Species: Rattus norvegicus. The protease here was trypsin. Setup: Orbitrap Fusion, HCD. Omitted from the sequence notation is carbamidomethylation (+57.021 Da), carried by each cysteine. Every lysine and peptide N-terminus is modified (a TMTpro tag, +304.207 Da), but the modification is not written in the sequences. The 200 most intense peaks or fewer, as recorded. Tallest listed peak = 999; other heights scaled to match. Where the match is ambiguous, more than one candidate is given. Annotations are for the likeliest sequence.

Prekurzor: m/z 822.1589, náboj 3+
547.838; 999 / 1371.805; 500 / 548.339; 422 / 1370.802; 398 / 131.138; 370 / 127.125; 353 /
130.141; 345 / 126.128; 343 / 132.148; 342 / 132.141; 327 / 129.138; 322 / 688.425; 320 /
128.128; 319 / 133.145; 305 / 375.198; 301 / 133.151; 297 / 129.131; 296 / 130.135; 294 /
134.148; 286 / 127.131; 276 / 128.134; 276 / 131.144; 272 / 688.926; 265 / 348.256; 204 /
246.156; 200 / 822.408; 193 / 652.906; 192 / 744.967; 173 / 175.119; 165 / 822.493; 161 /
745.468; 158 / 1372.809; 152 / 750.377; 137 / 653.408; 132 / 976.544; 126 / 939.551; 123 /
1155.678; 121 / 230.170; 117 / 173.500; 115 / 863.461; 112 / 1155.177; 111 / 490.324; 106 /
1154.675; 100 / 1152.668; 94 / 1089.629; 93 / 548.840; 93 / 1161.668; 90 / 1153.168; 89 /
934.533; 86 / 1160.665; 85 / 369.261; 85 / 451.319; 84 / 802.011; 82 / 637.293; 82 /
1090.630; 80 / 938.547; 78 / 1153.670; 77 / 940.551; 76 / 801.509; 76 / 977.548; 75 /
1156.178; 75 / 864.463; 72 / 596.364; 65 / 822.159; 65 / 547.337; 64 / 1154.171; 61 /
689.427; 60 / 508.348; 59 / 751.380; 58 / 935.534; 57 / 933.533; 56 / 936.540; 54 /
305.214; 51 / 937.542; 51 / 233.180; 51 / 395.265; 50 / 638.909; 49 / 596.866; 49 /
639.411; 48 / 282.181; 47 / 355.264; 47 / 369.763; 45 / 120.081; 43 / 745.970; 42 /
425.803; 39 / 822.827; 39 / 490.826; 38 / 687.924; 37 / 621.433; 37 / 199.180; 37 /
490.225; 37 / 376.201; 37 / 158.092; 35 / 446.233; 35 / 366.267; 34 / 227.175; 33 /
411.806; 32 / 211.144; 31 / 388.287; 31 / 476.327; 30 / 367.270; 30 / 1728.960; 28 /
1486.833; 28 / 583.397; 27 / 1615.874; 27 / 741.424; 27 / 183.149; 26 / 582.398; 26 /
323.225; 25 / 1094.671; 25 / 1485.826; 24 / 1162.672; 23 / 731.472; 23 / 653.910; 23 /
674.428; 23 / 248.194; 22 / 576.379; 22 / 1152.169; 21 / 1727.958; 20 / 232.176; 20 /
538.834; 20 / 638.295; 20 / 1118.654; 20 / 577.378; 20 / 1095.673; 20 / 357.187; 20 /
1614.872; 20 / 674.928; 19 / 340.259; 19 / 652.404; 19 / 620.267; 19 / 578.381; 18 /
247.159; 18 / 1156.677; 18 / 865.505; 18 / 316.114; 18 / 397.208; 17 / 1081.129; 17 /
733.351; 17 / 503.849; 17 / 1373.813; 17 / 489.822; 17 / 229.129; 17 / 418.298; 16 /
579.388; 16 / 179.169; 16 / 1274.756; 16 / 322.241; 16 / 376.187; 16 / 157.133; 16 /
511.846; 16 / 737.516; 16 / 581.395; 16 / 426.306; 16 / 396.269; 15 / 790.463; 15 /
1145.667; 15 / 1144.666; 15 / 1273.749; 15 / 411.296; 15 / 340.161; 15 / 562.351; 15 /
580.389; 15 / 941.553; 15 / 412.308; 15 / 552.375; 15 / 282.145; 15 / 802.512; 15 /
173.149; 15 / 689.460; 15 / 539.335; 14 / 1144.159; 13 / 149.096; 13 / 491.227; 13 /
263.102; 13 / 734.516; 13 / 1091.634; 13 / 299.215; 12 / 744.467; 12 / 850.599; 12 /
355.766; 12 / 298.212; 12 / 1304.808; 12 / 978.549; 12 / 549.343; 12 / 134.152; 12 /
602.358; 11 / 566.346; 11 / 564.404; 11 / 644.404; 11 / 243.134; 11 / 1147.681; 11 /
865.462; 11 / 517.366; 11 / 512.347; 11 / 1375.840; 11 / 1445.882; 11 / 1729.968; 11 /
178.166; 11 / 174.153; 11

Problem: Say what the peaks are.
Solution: y1 +R = 175.119 | y2 +A = 246.156 | y3 +E = 375.198 | y4 +D = 490.225 | y5 +F = 637.293 | y6 +L = 750.377 | y7 +I = 863.461 | y8 +L = 976.544 | y9 +I = 1089.629 | y10 +A = 1160.665 | y11 +L = 1273.749 | y12 +P = 1370.802 | y13 +D = 1485.826 | y14 +E = 1614.872 | y15 +I = 1727.958 | b1 +K = 737.516 | b1(2+) = 369.261 | b2 +I = 850.599 | b2(2+) = 425.803 | b3(2+) +E = 490.324 | b4 +D = 1094.671 | b4(2+) = 547.838 | b5(2+) +P = 596.364 | b6 +L = 1304.808 | b6(2+) = 652.906 | b7 +A = 1375.840 | b7(2+) = 688.425 | b8(2+) +I = 744.967 | b9(2+) +L = 801.509 | y1-NH3 = 158.092 | y2-NH3 = 229.129 | y3-H2O = 357.187 | y5-NH3 = 620.267 | y6-NH3 = 733.351 | b4-H2O(2+) = 538.834 | precursor(3+) = 822.159 | internal PL-CO = 183.149 | internal IL-CO = 199.180 | internal PL = 211.144 | internal IL = 227.175 | internal IE = 243.134 | internal FD = 263.102 | internal PLA = 282.181 | internal LAI = 298.212 | internal DEA = 316.114 | internal ILI = 340.259 | internal LFD = 376.187 | internal PLAI = 395.265 | internal DPLA = 397.208 | internal LAIL = 411.296 | internal PLAIL = 508.348 | internal PLAILI = 621.433 | F immonium = 120.081 | tag ion = 305.214 | reporter = 126.128 | reporter = 127.125 | reporter = 127.131 | reporter = 128.128 | reporter = 128.134 | reporter = 129.131 | reporter = 129.138 | reporter = 130.135 | reporter = 130.141 | reporter = 131.138 | reporter = 131.144 | reporter = 132.141 | reporter = 132.148 | reporter = 133.145 | reporter = 133.151 | reporter = 134.148 | reporter = 134.152 | y2 isotope = 247.159 | b1(2+) isotope = 369.763 | y3 isotope = 376.201 | internal PLAI isotope = 396.269 | b2(2+) isotope = 426.306 | b3(2+) isotope = 490.826 | y4 isotope = 491.227 | b4-H2O(2+) isotope = 539.335 | b4(2+) isotope = 548.339 | b4(2+) 2nd isotope = 548.840 | b4(2+) 3rd isotope = 549.343 | b5(2+) isotope = 596.866 | y5 isotope = 638.295 | b6(2+) isotope = 653.408 | b6(2+) 2nd isotope = 653.910 | b7(2+) isotope = 688.926 | b7(2+) 2nd isotope = 689.427 | b8(2+) isotope = 745.468 | b8(2+) 2nd isotope = 745.970 | y6 isotope = 751.380 | b9(2+) isotope = 802.011 | b9(2+) 2nd isotope = 802.512 | precursor(3+) isotope = 822.493 | precursor(3+) 2nd isotope = 822.827 | y7 isotope = 864.463 | y7 2nd isotope = 865.462 | y8 isotope = 977.548 | y8 2nd isotope = 978.549 | y9 isotope = 1090.630 | y9 2nd isotope = 1091.634 | b4 isotope = 1095.673 | y10 isotope = 1161.668 | y10 2nd isotope = 1162.672 | y11 isotope = 1274.756 | y12 isotope = 1371.805 | y12 2nd isotope = 1372.809 | y12 3rd isotope = 1373.813 | y13 isotope = 1486.833 | y14 isotope = 1615.874 | y15 isotope = 1728.960 | y15 2nd isotope = 1729.968

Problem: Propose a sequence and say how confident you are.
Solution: KIEDPLAILILFDEAR - 99%